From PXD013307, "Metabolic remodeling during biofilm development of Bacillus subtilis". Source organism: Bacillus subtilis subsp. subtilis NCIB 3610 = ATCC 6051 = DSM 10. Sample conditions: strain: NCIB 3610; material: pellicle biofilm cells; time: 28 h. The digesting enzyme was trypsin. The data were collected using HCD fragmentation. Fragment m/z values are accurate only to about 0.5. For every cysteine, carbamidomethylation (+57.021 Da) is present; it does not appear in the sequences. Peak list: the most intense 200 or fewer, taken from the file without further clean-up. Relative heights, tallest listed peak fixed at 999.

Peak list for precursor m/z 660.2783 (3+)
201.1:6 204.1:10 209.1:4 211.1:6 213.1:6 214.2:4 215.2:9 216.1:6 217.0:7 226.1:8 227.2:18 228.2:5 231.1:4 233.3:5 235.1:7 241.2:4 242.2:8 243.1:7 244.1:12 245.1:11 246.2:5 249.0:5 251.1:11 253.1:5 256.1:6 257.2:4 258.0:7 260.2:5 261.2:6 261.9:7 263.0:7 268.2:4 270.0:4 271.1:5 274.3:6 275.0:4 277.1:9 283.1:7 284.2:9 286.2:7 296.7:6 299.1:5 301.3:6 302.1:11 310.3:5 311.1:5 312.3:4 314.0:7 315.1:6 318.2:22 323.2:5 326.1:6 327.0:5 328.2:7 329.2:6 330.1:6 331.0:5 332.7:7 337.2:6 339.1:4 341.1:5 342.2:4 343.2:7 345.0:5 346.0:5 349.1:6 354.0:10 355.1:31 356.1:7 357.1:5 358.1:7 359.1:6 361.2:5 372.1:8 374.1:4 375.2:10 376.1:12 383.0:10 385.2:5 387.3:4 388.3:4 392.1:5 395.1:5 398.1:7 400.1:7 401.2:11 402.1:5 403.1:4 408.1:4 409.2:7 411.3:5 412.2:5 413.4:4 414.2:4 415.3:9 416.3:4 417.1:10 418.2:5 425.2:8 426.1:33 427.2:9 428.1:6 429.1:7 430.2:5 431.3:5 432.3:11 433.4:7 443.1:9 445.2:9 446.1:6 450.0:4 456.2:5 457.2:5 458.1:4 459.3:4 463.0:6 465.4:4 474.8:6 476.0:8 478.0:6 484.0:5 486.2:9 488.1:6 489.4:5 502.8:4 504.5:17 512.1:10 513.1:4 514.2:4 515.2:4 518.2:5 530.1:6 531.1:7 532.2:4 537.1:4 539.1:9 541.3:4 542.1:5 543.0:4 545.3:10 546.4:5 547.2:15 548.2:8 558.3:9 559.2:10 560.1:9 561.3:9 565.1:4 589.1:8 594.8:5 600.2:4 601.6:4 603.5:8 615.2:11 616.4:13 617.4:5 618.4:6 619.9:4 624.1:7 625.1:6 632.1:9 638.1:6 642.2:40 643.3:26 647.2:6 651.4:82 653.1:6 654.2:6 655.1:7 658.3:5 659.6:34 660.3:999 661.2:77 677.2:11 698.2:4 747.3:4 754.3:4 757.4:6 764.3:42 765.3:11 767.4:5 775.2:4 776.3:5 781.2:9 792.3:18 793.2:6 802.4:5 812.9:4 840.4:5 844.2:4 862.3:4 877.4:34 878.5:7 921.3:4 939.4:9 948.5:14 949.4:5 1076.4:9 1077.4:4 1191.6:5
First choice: NM(ox)NSIADDYFDEMVNGK (99%)
Bonds covered: 11 of 16 | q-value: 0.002 | Protein: Alkaline phosphatase 3 (phoB, P19405) | Observed mass: 1977.813 Da | Residues the ladder does not order: N1-M2, I5-A6, E12-M13, G16-K17
Fragment assignments: 204.1: y2, 261.9: b2, 318.2: y3, 376.1: b3, 417.1: y4, 463.0: b4, 647.2: b6, 677.2: y6, 792.3: y7, 793.2: y7 M+1, 877.4: b8, 878.5: b8 M+1, 939.4: y8